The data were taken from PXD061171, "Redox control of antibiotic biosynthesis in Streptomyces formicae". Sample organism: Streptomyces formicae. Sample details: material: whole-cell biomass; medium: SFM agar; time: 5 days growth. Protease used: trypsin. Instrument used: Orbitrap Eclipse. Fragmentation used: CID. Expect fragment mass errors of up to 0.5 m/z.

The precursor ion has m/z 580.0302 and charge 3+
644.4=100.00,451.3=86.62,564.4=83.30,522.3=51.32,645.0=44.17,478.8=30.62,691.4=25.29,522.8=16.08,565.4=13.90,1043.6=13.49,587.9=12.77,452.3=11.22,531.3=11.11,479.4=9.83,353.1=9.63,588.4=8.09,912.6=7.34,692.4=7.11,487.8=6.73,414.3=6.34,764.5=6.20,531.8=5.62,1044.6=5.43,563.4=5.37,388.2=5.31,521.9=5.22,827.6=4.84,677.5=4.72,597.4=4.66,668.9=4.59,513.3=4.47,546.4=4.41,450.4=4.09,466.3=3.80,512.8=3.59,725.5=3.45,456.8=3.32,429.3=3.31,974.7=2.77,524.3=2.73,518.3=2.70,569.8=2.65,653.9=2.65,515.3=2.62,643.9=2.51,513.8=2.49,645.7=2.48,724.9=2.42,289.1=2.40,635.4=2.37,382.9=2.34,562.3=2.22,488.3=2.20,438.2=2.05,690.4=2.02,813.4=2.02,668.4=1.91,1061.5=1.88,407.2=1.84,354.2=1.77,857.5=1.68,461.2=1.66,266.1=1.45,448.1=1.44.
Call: [+304.2071]-SWLPSVSLLK[+304.2071] (prob. 99%)
Theoretical neutral mass: 1737.0686 Da
Mass error: +0.1 ppm
Matched intensity: 69%
Neutral mass: 1737.069 Da
Interpreted peaks:
451.3  y1
452.3  y1 isotope
478.8  b6-H2O(2+)
487.8  b6(2+)
522.3  b7-H2O(2+)
531.3  b7(2+)
546.4  y2-H2O
564.4  y2
565.4  y2 isotope
587.9  b8(2+)
644.4  b9(2+)
677.5  y3
691.4  b3
692.4  b3 isotope
764.5  y4
974.7  b6
1043.6  b7-H2O
1044.6  b7-H2O isotope
1061.5  b7